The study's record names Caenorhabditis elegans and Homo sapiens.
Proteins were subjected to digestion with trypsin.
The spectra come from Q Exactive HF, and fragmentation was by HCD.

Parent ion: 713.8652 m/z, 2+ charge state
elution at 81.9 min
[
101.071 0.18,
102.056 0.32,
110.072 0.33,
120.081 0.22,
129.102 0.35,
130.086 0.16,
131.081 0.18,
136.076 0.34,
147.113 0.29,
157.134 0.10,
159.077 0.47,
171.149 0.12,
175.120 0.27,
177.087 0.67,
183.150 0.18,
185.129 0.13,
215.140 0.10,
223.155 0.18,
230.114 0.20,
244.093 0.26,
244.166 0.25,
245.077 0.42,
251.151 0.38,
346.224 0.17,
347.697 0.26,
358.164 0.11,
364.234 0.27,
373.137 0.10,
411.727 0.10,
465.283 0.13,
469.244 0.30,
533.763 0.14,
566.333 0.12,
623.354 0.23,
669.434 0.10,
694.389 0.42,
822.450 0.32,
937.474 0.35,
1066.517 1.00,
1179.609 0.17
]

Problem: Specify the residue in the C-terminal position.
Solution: Alanine, written A.

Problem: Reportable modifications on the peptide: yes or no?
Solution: No reportable modification.

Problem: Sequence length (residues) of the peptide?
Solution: Residue count: 14.

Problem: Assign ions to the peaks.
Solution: 177.087 = y(2) | 251.151 = b(2) | 364.234 = b(3) | 465.283 = b(4) | 566.333 = b(5) | 623.354 = b(6) | 694.389 = b(7) | 347.697 = b(7)++ | 822.450 = b(8) | 411.727 = b(8)++ | 937.474 = b(9) | 469.244 = b(9)++ | 1066.517 = b(10) | 533.763 = b(10)++ | 1179.609 = b(11) | 159.077 = y(2)-H2O | 230.114 = y(3)-H2O | 346.224 = b(3)-H2O | 223.155 = a(2) | 157.134 = LA-CO internal | 185.129 = LA internal | 215.140 = IT internal | 244.093 = QD internal | 245.077 = DE internal | 358.164 = DEL internal | 373.137 = QDE internal | 101.071 = Q immonium | 102.056 = E immonium | 110.072 = H immonium

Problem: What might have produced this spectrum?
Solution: HLITTGAQDELASA
Reliability: 0.99
Could also be: none in contention

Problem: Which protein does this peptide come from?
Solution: Myosin regulatory light chain 1 (mlc-1, P19625, Caenorhabditis elegans), residues 157 to 170 (other genes whose proteins hold it: 1).

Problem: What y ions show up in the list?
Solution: y2.

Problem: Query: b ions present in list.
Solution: b2, b3, b4, b5, b6, b7, b8, b9, b10 and b11.